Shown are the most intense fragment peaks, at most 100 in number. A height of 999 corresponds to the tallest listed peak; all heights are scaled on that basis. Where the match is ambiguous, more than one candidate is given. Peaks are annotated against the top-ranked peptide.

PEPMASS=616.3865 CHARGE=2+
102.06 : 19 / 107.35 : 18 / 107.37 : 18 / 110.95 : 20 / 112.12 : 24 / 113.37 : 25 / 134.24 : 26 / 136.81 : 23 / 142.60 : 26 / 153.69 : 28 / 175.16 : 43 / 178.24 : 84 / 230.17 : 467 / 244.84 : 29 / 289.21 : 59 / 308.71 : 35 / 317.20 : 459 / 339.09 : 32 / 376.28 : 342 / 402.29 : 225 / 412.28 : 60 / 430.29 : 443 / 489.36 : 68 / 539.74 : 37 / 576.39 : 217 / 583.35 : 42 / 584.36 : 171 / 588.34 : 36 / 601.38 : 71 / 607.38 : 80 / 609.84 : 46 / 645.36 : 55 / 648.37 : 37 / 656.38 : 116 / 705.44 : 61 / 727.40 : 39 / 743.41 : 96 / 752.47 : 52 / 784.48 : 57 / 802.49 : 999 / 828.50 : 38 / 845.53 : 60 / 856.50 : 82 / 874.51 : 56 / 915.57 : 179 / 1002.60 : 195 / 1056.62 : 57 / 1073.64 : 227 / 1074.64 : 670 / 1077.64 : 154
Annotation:
| m/z | ion |
|---|---|
| 376.28 | y1 |
| 489.36 | y2 |
| 576.39 | y3 |
| 705.44 | y4 |
| 802.49 | y5 |
| 915.57 | y6 |
| 317.20 | b1 |
| 430.29 | b2 |
| 656.38 | b4 |
| 743.41 | b5 |
| 856.50 | b6 |
| 784.48 | y5-H2O |
| 412.28 | b2-H2O |
| 289.21 | a1 |
| 402.29 | a2 |
| 828.50 | a6 |
| 607.38 | precursor-H2O++ |
| 230.17 | whole tag |
Putative IDs:
- [+229.1629]-SLPESLK[+229.1629] - confident
Mods: a TMT 6/10/11-plex tag on the N-terminus and a TMT 6/10/11-plex tag on K7
Chemical formula: C50[13C]8H100N10[15N]2O16
Theoretical neutral mass: 1230.7589 Da
Error: -0.4 ppm
Precursor neutral mass: 1230.758 Da

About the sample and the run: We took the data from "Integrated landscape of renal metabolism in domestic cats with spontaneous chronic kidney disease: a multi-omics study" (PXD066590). Biological source: Felis catus. The sample: material: kidney medulla. The sample was digested using trypsin. Run on Orbitrap Fusion Lumos.